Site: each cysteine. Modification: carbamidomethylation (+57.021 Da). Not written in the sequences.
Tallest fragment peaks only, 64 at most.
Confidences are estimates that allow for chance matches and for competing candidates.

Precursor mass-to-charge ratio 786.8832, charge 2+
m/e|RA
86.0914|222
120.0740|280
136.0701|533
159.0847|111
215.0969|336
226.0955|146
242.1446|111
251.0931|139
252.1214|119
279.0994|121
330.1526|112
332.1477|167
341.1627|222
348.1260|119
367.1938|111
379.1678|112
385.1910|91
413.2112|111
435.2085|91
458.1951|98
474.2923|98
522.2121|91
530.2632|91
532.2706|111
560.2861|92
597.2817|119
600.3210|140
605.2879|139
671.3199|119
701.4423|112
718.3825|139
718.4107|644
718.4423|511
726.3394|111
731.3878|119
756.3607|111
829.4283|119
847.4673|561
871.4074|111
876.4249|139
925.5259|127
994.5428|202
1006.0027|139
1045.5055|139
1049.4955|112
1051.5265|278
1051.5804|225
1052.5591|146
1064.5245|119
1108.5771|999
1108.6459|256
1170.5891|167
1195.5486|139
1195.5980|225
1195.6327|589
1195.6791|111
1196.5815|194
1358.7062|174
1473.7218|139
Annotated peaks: y10 = 1108.5771, y6 = 718.4107, y7 = 847.4673, y11 = 1195.5980, y8 = 994.5428, y13 = 1473.7218, y12-17^2 = 671.3199, b5 = 522.2121
Top hit: VDYSGGFEPFSVLR, very high
Calculated mass: 1571.7620 Da; Precursor error: -6.5 ppm; Bonds covered: 7 of 13; Protein: Double-strand break repair protein MRE11 (MRE11, P49959); Residues: 367-380; Precursor neutral mass: 1571.752 Da; Residues whose order the peaks leave open: D2-Y3, P9-R14

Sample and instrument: This sample is of Homo sapiens origin. Proteins were cut into peptides with trypsin. The experiment used TripleTOF 5600 as its mass spectrometer.